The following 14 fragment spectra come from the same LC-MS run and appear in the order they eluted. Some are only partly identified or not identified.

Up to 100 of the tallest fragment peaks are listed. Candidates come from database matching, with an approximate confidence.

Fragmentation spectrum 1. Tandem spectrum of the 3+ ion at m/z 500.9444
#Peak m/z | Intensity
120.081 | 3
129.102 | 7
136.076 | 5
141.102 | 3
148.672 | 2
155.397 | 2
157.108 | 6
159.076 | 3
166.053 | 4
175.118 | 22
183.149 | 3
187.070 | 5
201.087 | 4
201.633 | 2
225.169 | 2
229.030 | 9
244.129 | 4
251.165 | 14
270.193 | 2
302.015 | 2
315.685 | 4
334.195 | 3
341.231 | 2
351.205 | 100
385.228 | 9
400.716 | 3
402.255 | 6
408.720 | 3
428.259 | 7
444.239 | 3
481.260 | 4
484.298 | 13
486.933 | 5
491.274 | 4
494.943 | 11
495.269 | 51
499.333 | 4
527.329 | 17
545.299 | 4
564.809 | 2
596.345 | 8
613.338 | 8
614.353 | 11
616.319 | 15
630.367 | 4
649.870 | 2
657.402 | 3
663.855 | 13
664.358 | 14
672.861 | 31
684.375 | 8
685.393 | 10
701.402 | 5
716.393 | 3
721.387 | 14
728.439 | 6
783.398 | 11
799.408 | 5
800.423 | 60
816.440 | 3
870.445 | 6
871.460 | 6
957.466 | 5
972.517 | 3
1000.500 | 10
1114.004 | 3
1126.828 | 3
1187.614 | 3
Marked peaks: 175.118: y1 +R, 402.255: y3 +AR, 201.633: y3++, 251.165: y4++ +V, 630.367: y5 +E, 315.685: y5++, 701.402: y6 +A, 351.205: y6++, 816.440: y7 +D, 408.720: y7++, 444.239: y8++ +A, 616.319: y12++, 672.861: y13++ +L, 270.193: b2 +RL, 341.231: b3 +A, 428.259: b4 +S, 527.329: b5 +V, 614.353: b6 +S, 685.393: b7 +A, 800.423: b8 +D, 400.716: b8++, 871.460: b9 +A, 1000.500: b10 +E, 663.855: b13++ +VAR, 157.108: y1-H2O, 385.228: y3-NH3, 484.298: y4-NH3, 613.338: y5-NH3, 684.375: y6-NH3, 799.408: y7-NH3, 870.445: y8-NH3, 957.466: y9-NH3, 664.358: y13-NH3++, 596.345: b6-H2O, 334.195: b7-H2O++, 783.398: b8-NH3, 499.333: a5, 657.402: a7, 494.943: precursor-H2O+++, 495.269: precursor-NH3+++, 159.076: int AS, 187.070: int AD, 201.087: int AE
What it could be:
#1 RLASVSADAEVARR | 99%
Chemical formula: C61H109N23O21 | Matched intensity: 84%

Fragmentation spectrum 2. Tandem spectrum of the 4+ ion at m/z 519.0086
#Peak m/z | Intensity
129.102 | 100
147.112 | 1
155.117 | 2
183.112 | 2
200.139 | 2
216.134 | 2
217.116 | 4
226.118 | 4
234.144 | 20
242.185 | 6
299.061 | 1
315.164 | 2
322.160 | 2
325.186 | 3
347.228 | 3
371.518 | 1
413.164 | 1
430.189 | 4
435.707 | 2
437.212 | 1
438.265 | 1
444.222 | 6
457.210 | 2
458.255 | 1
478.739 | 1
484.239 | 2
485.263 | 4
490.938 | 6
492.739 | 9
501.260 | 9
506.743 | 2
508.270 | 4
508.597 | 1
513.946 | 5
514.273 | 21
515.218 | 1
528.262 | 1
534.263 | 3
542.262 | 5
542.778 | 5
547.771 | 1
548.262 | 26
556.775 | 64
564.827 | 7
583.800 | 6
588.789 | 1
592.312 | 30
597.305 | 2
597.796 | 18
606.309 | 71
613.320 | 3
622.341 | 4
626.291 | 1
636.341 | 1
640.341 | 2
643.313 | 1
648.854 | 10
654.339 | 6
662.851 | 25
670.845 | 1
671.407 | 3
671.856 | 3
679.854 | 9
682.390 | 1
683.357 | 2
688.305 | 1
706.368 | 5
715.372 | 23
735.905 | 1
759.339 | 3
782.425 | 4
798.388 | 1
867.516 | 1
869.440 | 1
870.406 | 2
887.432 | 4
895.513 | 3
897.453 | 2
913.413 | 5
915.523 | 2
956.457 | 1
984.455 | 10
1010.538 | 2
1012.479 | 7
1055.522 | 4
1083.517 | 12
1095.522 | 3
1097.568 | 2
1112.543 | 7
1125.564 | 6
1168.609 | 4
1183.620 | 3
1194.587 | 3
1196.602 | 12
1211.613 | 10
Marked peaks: 147.112: y1 +K, 1055.522: y9, 528.262: y9++, 1112.543: y10 +G, 556.775: y10++, 1211.613: y11 +V, 606.309: y11++, 129.102: y1-H2O, 242.185: y2-H2O, 1095.522: y10-NH3, 547.771: y10-H2O++, 548.262: y10-NH3++, 1194.587: y11-NH3, 597.305: y11-H2O++, 597.796: y11-NH3++
What it could be:
#1 KVPFC[+57.0215]PMVGSEVYSTEIK via the M+2 peak | 60%
#2 anything else | 40%

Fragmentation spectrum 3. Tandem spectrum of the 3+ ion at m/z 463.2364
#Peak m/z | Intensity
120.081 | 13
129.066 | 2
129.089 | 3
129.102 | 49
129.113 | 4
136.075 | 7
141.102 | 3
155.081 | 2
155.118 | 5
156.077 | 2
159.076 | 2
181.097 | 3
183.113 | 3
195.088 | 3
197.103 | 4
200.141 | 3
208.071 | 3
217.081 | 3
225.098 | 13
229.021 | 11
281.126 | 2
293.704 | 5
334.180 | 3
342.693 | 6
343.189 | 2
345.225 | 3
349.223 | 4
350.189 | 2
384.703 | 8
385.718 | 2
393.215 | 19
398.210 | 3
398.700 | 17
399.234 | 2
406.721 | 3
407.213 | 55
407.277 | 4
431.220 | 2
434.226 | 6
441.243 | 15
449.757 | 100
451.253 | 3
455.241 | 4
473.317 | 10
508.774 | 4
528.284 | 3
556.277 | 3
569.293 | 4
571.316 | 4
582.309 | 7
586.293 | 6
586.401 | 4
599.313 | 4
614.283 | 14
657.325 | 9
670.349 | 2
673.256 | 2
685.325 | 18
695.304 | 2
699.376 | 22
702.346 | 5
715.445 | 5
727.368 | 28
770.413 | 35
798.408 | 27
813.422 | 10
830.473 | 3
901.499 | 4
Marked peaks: 345.225: y3 +RLG, 473.317: y4 +K, 586.401: y5 +I, 293.704: y5++, 715.445: y6 +E, 830.473: y7 +D, 901.499: y8 +A, 451.253: y8++, 508.774: y9++ +D, 582.309: y10++ +F, 434.226: y11+++ +H, 225.098: b2 +SH, 673.256: b6, 349.223: y6-H2O++, 197.103: a2, 120.081: F immonium, 129.113: R immonium
What it could be:
#1 SHFDADEIKRLG | 90%
Chemical formula: C60H94N18O20 | Matched intensity: 15%

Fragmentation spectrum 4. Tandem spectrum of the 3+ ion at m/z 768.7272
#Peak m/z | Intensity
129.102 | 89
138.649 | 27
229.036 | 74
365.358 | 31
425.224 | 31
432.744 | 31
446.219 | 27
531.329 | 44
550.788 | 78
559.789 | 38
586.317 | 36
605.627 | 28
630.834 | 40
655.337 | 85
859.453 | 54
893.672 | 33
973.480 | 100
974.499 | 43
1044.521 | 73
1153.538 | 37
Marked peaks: 859.453: y7, 973.480: y9 +GG, 1044.521: y10 +A, 655.337: b6, 425.224: b8++ +PP, 559.789: b11++ +PAT, 630.834: b13++ +AA, 550.788: b11-H2O++, 586.317: b12-H2O++
What it could be:
#1 KPSQDVPPPATAAAGGPPH[+57.0215]PQLN | 35%
#2 anything else | 65%

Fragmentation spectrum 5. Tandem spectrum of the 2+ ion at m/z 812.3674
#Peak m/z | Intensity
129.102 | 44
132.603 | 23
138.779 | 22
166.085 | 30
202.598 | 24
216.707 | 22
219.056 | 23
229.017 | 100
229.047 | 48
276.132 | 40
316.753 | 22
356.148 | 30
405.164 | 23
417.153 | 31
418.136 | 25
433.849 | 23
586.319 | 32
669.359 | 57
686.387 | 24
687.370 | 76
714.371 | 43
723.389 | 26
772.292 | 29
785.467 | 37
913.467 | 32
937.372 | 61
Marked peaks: 166.085: y1 +F, 937.372: y7, 586.319: b5, 687.370: b6 +T, 913.467: b8 +PE, 276.132: y2-H2O, 669.359: b6-H2O, 356.148: int PEE, 417.153: int C[+57.0215]QQ, 418.136: int EC[+57.0215]Q, 772.292: int PEEC[+57.0215]QQ
What it could be:
#1 [+57.0215]-KADTLTPEEC[+57.0215]QQF | 20%
#2 KAD[+57.0215]TLTPEEC[+57.0215]QQF | 20%
#3 anything else | 60%
These differ only in where the modification sits.

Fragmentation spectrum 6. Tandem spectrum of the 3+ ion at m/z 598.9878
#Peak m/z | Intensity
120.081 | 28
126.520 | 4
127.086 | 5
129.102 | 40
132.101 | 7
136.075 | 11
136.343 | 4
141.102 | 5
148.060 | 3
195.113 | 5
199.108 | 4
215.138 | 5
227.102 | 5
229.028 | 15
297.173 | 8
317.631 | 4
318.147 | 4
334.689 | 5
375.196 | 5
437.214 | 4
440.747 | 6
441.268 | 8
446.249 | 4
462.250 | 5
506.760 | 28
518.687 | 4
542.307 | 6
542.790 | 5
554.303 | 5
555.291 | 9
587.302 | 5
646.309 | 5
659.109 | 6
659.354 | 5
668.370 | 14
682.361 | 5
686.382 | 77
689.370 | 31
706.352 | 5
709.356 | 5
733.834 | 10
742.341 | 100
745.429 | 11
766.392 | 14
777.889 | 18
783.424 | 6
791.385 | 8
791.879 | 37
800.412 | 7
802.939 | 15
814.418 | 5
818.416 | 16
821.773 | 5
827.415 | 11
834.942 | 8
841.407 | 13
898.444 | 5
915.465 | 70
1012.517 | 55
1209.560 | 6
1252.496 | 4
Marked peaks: 462.250: y3 +RWT, 689.370: y6 +GGL, 818.416: y7 +E, 915.465: y8 +P, 1012.517: y9 +P, 506.760: y9++, 555.291: y10++ +P, 686.382: b7, 783.424: b8 +P, 440.747: b9++ +P, 800.412: y7-H2O, 898.444: y8-NH3, 120.081: b2-H2O++, 668.370: b7-H2O, 334.689: b7-H2O++, 195.113: int PP, 199.108: int PE-CO, 227.102: int PE
What it could be:
#1 KQIATSGPPPEGGLRWT | 90%
Chemical formula: C80H127N23O24 | Matched intensity: 45%

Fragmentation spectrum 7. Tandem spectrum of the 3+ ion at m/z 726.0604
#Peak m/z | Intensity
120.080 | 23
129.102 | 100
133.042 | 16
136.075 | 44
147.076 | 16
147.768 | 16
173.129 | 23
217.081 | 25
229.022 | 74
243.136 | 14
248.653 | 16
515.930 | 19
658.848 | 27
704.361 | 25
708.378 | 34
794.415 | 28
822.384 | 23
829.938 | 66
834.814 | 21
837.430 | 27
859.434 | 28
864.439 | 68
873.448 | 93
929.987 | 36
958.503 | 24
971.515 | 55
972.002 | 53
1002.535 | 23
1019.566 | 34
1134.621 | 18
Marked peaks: 1019.566: b9, 658.848: b12++ +PEA, 708.378: b13++ +V, 794.415: b15++ +GD, 829.938: b16++ +A, 873.448: b17++ +S, 929.987: b18++ +L, 859.434: y17-H2O++, 1002.535: b9-NH3, 864.439: b17-H2O++, 971.515: b19-H2O++, 972.002: b19-NH3++
What it could be:
#1 KGRVSVPTH[+57.0215]PEAVGDASLTVV | 35%
#2 anything else | 65%

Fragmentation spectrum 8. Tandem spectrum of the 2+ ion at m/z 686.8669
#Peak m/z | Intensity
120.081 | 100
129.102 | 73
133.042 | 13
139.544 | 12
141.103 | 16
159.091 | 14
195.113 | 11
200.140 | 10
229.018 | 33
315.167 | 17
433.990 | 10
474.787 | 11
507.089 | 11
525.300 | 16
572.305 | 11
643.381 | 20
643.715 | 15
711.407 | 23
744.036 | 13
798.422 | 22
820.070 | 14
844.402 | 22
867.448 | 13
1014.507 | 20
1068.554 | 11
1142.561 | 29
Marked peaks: 315.167: b2 +KE[+57.0215], 525.300: b4 +PI, 711.407: b6 +SV, 798.422: b7 +S, 1014.507: b9 +SE, 1142.561: b10 +Q, 867.448: b8-H2O
What it could be:
#1 KE[+57.0215]PISVSSEQVL | 65%
#2 [+57.0215]-KEPISVSSEQVL | 5%
#3 anything else | 30%
These differ only in where the modification sits.

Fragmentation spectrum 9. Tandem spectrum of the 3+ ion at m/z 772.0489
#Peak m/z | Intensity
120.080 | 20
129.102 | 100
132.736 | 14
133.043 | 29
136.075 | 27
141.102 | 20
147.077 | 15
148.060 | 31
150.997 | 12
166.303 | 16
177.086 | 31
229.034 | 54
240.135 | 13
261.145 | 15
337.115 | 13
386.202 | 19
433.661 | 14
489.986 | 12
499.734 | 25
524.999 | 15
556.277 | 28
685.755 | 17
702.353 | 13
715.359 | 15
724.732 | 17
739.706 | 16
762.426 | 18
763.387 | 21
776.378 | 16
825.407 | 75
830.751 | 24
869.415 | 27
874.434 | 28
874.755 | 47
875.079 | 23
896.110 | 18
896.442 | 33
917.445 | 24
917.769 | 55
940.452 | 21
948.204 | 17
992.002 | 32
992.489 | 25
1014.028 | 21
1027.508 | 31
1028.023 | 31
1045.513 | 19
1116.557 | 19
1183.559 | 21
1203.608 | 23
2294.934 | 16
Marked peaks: 148.060: y1 +E, 261.145: y2 +L, 1045.513: y9, 1116.557: y10 +A, 1203.608: y11 +S, 869.415: b7, 499.734: b8++ +E, 556.277: b9++ +L, 992.002: b17++, 1027.508: b18++ +A, 386.202: int LSAN, 120.080: F immonium
What it could be:
#1 KH[+57.0215]QAFEAELSANQSRIDALE | 25%
#2 KHQAFE[+57.0215]AELSANQSRIDALE | 10%
#3 anything else | 65%
These differ only in where the modification sits.

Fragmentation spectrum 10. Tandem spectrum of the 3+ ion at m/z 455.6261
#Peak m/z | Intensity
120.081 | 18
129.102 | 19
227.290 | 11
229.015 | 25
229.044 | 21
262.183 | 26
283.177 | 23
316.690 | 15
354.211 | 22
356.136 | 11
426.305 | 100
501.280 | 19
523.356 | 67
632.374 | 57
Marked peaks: 632.374: y6, 316.690: y6++, 426.305: b4, 523.356: b5 +P, 262.183: b5++, 283.177: int PGK, 354.211: int PGKA, 501.280: int PGKAF, 120.081: F immonium
What it could be:
#1 KVVVPPLPGKAFL | 90%
Chemical formula: C68H113N15O14 | Matched intensity: 80%

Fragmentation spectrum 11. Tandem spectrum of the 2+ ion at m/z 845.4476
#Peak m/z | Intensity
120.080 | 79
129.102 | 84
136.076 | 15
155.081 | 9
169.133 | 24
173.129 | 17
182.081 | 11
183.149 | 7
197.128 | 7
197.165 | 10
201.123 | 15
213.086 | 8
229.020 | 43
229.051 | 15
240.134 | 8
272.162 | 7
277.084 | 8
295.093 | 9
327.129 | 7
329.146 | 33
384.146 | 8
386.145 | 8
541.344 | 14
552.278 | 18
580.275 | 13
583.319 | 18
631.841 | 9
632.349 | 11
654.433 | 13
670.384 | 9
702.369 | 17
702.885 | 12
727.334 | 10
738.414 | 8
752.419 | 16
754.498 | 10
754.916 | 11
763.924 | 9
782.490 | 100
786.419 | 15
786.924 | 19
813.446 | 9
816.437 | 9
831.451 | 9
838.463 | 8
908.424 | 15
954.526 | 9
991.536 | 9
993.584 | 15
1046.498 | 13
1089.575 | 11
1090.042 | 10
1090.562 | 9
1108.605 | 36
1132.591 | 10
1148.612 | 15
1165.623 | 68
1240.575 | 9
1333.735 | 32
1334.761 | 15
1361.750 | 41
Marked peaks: 182.081: y1 +Y, 329.146: y2 +F, 908.424: y8, 201.123: b2 +SI, 272.162: b3 +A, 541.344: b5 +LR, 654.433: b6 +I, 782.490: b7 +Q, 993.584: b9 +PN, 1108.605: b10 +D, 1165.623: b11 +G, 583.319: b11++, 631.841: b12++ +P, 1361.750: b13 +V, 754.916: b14++ +F, 1148.612: b11-NH3, 173.129: a2, 754.498: a7, 155.081: int GP, 169.133: int PV-CO, 197.128: int PV, 327.129: int PND, 580.275: int PNDGPV, 120.080: F immonium, 136.076: Y immonium, 632.349: b12++ isotope
What it could be:
#1 SIALRIQPNDGPVFY | 99%
Chemical formula: C78H120N20O22 | Matched intensity: 55%

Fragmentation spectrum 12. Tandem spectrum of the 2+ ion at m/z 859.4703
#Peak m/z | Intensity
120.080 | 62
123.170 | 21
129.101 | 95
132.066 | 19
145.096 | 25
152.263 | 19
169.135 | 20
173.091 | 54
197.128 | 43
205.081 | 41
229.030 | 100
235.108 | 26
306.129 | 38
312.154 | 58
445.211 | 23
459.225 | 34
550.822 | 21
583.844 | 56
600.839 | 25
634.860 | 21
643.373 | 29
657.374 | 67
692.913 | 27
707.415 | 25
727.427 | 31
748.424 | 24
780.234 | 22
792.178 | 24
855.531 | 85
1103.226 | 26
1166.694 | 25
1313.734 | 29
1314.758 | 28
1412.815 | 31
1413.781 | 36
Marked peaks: 205.081: y2 +AD, 306.129: y3 +T, 855.531: b8, 1166.694: b11 +PVD, 583.844: b11++, 1313.734: b12 +F, 657.374: b12++, 1412.815: b13 +V, 748.424: b14-H2O++, 312.154: int PVD, 459.225: int PVDF, 120.080: F immonium
What it could be:
#1 KN[+0.9840]GVKITLPVDFVTAD | 80%
#2 anything else | 20%

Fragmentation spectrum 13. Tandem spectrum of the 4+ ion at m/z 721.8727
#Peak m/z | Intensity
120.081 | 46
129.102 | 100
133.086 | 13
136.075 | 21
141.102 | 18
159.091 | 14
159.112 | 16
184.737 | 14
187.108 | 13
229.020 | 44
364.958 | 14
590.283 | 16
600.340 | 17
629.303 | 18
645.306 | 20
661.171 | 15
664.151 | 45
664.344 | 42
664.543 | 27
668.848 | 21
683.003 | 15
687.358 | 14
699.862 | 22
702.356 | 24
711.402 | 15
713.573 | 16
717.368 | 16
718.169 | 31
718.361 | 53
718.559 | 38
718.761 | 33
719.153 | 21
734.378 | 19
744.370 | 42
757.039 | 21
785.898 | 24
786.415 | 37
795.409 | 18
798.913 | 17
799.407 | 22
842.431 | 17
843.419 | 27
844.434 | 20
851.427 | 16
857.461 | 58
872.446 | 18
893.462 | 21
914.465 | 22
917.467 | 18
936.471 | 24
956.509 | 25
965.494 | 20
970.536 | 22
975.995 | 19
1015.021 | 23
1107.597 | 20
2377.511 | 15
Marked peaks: 600.340: y5, 786.415: y6 +W, 970.536: y8 +LA, 1107.597: y9 +H, 785.898: y13++, 843.419: y14++ +D, 936.471: y16++ +SV, 645.306: b5, 744.370: b6 +V, 857.461: b7 +L, 914.465: b8 +G, 141.102: b3-H2O++, 717.368: precursor-H2O++++, 120.081: F immonium, 159.091: W immonium
What it could be:
#1 KLGC[+57.0215]E[+57.0215]VLGVSVDSQFTHLAWINTPR | 35%
#2 anything else | 65%

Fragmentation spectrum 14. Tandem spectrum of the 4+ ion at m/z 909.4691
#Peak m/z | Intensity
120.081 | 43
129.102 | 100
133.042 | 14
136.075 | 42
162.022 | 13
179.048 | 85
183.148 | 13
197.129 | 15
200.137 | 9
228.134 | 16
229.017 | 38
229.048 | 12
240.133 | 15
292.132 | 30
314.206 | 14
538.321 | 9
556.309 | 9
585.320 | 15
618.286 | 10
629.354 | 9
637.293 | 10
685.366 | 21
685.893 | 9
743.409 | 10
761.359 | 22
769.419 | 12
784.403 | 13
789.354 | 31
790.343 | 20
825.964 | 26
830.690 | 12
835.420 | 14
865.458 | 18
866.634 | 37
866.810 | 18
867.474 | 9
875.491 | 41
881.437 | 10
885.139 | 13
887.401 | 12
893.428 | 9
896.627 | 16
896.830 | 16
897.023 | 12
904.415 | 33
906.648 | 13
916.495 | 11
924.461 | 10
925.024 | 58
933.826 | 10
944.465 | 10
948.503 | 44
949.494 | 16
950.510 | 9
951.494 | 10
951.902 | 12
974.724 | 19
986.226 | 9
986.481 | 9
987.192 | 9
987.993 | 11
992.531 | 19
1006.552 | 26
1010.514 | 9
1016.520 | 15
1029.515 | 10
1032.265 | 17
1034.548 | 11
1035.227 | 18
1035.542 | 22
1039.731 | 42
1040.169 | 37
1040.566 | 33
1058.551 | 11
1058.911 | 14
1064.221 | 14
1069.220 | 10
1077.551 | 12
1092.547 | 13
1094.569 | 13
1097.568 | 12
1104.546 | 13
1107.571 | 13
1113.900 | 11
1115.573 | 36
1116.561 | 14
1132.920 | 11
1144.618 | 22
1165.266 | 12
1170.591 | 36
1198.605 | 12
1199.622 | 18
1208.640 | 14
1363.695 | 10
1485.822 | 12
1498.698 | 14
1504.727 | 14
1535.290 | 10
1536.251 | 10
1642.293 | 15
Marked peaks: 179.048: y1 +C[+57.0215], 292.132: y2 +L, 585.320: b5, 835.420: b7 +SY, 948.503: b8 +L, 1144.618: b10 +PV, 629.354: b11++ +I, 685.893: b12++ +L, 1485.822: b13 +D, 743.409: b13++, 1208.640: b21++, 240.133: b2-H2O, 133.042: C(cam) immonium, 136.075: Y immonium
What it could be:
#1 KEIVDSYLPVILDIIKGEM[+15.9949]SRPGEVC[+57.0215]SALNLC[+57.0215] | 85%
#2 anything else | 15%
Chemical formula: C158H264N40O51S3 | Matched intensity: 18%

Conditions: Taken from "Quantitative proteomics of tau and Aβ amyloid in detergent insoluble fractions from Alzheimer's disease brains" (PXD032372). The sample under study is from Homo sapiens. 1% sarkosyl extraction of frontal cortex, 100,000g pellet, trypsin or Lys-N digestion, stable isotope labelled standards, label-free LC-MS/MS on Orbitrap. Recorded for this sample: material: frontal cortex; clinical group: Alzheimer's disease. Proteins were digested with Lys-N. How were the spectra acquired? On Orbitrap Eclipse, using HCD.